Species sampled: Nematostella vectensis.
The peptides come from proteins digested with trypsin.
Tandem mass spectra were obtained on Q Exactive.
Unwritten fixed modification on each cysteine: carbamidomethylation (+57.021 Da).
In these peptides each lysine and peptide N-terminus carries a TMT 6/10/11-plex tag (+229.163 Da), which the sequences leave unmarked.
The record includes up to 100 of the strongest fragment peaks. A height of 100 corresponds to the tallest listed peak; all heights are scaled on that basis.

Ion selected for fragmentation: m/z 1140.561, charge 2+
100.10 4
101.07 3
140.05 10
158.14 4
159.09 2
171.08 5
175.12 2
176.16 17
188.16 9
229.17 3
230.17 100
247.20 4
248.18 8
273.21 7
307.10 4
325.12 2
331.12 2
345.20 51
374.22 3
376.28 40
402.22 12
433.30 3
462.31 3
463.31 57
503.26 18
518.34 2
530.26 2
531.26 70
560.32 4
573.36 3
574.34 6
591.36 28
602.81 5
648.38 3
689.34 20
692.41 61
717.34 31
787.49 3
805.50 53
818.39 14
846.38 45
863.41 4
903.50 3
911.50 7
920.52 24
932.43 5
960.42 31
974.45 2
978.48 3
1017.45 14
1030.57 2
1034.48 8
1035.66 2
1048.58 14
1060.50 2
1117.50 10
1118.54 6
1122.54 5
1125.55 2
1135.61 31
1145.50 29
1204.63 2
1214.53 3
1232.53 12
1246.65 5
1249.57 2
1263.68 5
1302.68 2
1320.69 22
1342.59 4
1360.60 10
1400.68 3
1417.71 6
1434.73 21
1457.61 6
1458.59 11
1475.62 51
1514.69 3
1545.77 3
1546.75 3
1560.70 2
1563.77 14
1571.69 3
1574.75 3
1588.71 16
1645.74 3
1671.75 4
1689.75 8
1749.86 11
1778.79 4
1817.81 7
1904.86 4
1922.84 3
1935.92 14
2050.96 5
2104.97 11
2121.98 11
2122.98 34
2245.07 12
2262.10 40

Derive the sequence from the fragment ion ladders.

Charge 2+ and m/z 1140.561 put the neutral mass of the precursor at 2279.107 Da.

y fragments, read from the C-terminus, starting with one water and one proton (19.018):
y1 376.28: +357.26 = K(+229.16)
y2 463.31: +87.03 = S
y3 591.36: +128.05 = Q
y4 692.41: +101.05 = T
y5 805.50: +113.09 = L/I
y6 920.52: +115.02 = D
y7 1048.58: +128.06 = Q
y8 1135.61: +87.03 = S
y9 1263.68: +128.07 = Q
y10 1320.69: +57.01 = G
y11 1434.73: +114.04 = N
y12 1563.77: +129.04 = E
y13 1749.86: +186.09 = W
y ion 1935.92: +186.06 = a gap, perhaps W, or A + D, or E + G
Going from the last y ion to the whole peptide (MH+): 344.19 = D with the terminal +229.16

Beginning at a proton (1.007), read the b ions from the N-terminus:
b1 345.20: +344.19 = D with the terminal +229.16
b2 402.22: +57.02 = G
b3 531.26: +129.04 = E
b4 717.34: +186.08 = W
b5 846.38: +129.04 = E
b6 960.42: +114.04 = N
b7 1017.45: +57.03 = G
b8 1145.50: +128.05 = Q
b9 1232.53: +87.03 = S
b10 1360.60: +128.07 = Q
b11 1475.62: +115.02 = D
b12 1588.71: +113.09 = L/I
b13 1689.75: +101.04 = T
b14 1817.81: +128.06 = Q
b15 1904.86: +87.05 = S
Remainder from the last b ion to MH+ minus water: 357.24 = K(+229.16)

Assigned peptide DGEWENGQSQDITQSK, theoretical mass 2279.107 Da. Telling L from I takes more than these masses.

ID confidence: high
Ion assignments: 101.07 immonium Q; 159.09 immonium W; 230.17 tag ion; 331.12 SQD internal; 345.20 b1; 374.22 a2; 376.28 y1; 402.22 b2; 463.31 y2; 503.26 a3; 531.26 b3; 573.36 y3-18; 574.34 y3-17; 591.36 y3; 689.34 a4; 692.41 y4; 717.34 b4; 787.49 y5-18; 805.50 y5; 818.39 a5; 846.38 b5; 903.50 y6-17; 920.52 y6; 932.43 a6; 960.42 b6; 1017.45 b7; 1030.57 y7-18; 1048.58 y7; 1117.50 a8; 1135.61 y8; 1145.50 b8; 1214.53 b9-18; 1232.53 b9; 1246.65 y9-17; 1263.68 y9; 1302.68 y10-18; 1320.69 y10; 1342.59 b10-18; 1360.60 b10; 1417.71 y11-17; 1434.73 y11; 1457.61 b11-18; 1458.59 b11-17; 1475.62 b11; 1545.77 y12-18; 1546.75 y12-17; 1560.70 a12; 1563.77 y12; 1571.69 b12-17; 1588.71 b12; 1671.75 b13-18; 1689.75 b13; 1749.86 y13; 1817.81 b14; 1904.86 b15; 1935.92 y15